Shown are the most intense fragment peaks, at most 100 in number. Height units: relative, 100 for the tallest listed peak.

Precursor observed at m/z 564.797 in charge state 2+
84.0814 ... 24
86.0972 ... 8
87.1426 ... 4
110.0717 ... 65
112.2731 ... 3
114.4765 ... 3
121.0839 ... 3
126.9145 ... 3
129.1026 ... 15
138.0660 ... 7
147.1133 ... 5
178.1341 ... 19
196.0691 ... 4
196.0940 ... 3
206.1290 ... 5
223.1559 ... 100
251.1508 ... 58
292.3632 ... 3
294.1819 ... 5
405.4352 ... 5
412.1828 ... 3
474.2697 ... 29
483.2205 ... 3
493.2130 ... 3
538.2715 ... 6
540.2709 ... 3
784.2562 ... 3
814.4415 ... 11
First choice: HLPKDPM[Oxidation]FK (very high)
Calculated monoisotopic mass: 1127.5798 Da | Backbone bonds with an ion: 4 of 8 | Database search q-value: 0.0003
Explained peaks: 84.0814 [immonium K-NH3]; 86.0972 [immonium L/I]; 110.0717 [immonium H]; 129.1026 [y1-H2O]; 147.1133 [y1]; 223.1559 [a2]; 251.1508 [b2]; 294.1819 [y2]; 474.2697 [y4-CH4SO]; 538.2715 [y4]; 814.4415 [y7-CH4SO]

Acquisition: This sample is of Mus musculus origin. Cleaved with trypsin. The mass spectrometer used for acquisition was Q Exactive. Note that fragments of known charge are reported as if singly charged.